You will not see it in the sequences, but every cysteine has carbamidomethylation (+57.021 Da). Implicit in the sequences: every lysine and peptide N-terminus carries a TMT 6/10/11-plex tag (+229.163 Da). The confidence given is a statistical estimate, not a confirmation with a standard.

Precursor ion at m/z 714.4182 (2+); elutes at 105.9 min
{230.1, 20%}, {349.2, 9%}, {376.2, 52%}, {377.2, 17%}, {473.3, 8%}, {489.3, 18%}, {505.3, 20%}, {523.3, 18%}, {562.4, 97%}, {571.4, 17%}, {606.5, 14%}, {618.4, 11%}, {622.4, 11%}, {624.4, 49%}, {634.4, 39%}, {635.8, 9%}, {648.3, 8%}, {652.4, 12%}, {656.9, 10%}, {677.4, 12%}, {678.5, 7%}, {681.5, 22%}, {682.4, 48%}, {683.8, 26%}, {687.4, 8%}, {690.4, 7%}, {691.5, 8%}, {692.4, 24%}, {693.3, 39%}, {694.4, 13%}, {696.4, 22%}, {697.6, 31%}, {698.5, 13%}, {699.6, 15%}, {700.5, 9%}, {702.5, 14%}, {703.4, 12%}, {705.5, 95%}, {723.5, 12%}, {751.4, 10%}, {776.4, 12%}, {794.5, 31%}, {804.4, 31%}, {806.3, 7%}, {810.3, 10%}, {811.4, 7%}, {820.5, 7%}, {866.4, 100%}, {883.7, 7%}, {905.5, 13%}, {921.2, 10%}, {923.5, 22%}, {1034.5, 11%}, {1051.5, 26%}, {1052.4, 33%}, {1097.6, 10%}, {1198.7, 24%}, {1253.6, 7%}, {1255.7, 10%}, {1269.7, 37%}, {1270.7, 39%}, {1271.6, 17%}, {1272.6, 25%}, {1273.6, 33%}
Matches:
1) FQEAVTFK (0.99)
Modified residues: only the fixed ones
Chemical formula: C62[13C]8H108N12[15N]2O17
Monoisotopic mass: 1426.8226 Da
Explained intensity: 35%
Bond coverage: 7 of 7
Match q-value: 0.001
Observed mass: 1426.822 Da
Matched peaks: 349.2 a(1); 376.2 y(1); 377.2 b(1); 505.3 b(2); 523.3 y(2); 624.4 y(3); 634.4 b(3); 687.4 b(4)-H2O; 705.5 precursor-H2O++; 723.5 y(4); 776.4 y(5)-H2O or a(5); 794.5 y(5); 804.4 b(5); 905.5 b(6); 923.5 y(6); 1034.5 b(7)-H2O or y(7)-NH3; 1051.5 y(7); 1052.4 b(7)

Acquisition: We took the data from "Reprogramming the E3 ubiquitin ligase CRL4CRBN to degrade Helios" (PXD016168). The sample material stems from Homo sapiens. Proteolytic enzyme: trypsin. The mass spectrometer used was Orbitrap Fusion Lumos, with CID as the fragmentation method. Low-resolution MS/MS; allow 0.5 m/z on fragment masses.